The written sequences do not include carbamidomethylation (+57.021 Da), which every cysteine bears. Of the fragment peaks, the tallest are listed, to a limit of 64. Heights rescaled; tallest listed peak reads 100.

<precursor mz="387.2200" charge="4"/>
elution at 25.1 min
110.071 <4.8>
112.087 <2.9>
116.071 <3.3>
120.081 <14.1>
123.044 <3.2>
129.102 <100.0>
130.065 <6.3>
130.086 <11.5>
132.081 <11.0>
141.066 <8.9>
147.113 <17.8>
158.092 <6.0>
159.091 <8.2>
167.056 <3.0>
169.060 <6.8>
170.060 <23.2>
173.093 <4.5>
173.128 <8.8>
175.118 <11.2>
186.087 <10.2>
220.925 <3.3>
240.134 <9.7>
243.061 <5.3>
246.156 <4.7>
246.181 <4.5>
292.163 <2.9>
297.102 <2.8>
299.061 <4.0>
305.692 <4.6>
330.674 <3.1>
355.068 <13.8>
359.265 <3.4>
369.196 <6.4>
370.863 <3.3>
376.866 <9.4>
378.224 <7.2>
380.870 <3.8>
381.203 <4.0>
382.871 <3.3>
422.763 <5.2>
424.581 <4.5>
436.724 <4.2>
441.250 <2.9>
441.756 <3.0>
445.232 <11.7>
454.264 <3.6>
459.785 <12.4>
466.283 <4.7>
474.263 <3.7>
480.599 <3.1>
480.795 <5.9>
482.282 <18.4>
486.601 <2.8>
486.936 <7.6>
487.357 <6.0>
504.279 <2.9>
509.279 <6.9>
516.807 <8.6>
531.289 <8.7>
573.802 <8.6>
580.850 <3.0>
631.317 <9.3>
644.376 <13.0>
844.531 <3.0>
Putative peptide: ANAEKTSGSNVKIVK (secure)
Mods: none; Chemical formula: C65H116N20O23; Monoisotopic mass: 1544.8522 Da; Mass error: -0.9 ppm; Share of listed intensity explained: 37%; Taxon: Homo sapiens; Observed mass: 1544.851 Da; Residues the ladder does not order: A1-N2, A3-E4, G8-V11
Fragment assignments:
110.071 <4.8> = ?
112.087 <2.9> = ?
116.071 <3.3> = ?
120.081 <14.1> = ?
123.044 <3.2> = ?
129.102 <100.0> = y1-H2O
130.065 <6.3> = ?
130.086 <11.5> = y1-NH3
132.081 <11.0> = ?
141.066 <8.9> = ?
147.113 <17.8> = y1
158.092 <6.0> = a2
159.091 <8.2> = ?
167.056 <3.0> = ?
169.060 <6.8> = b2-NH3
170.060 <23.2> = ?
173.093 <4.5> = ?
173.128 <8.8> = ?
175.118 <11.2> = ?
186.087 <10.2> = b2
220.925 <3.3> = ?
240.134 <9.7> = ?
243.061 <5.3> = ?
246.156 <4.7> = ?
246.181 <4.5> = y2
292.163 <2.9> = ?
297.102 <2.8> = ?
299.061 <4.0> = ?
305.692 <4.6> = ?
330.674 <3.1> = ?
355.068 <13.8> = ?
359.265 <3.4> = y3
369.196 <6.4> = ?
370.863 <3.3> = ?
376.866 <9.4> = ?
378.224 <7.2> = ?
380.870 <3.8> = ?
381.203 <4.0> = ?
382.871 <3.3> = ?
422.763 <5.2> = y8^2+
424.581 <4.5> = ?
436.724 <4.2> = ?
441.250 <2.9> = ?
441.756 <3.0> = ?
445.232 <11.7> = ?
454.264 <3.6> = y13^3+
459.785 <12.4> = ?
466.283 <4.7> = y9^2+
474.263 <3.7> = ?
480.599 <3.1> = ?
480.795 <5.9> = ?
482.282 <18.4> = ?
486.601 <2.8> = ?
486.936 <7.6> = ?
487.357 <6.0> = y4
504.279 <2.9> = ?
509.279 <6.9> = ?
516.807 <8.6> = y10^2+
531.289 <8.7> = ?
573.802 <8.6> = ?
580.850 <3.0> = y11^2+
631.317 <9.3> = ?
644.376 <13.0> = ?
844.531 <3.0> = y8

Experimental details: The study's record names Homo sapiens and Mus musculus. The proteins underwent trypsin digestion. Instrument = Q Exactive.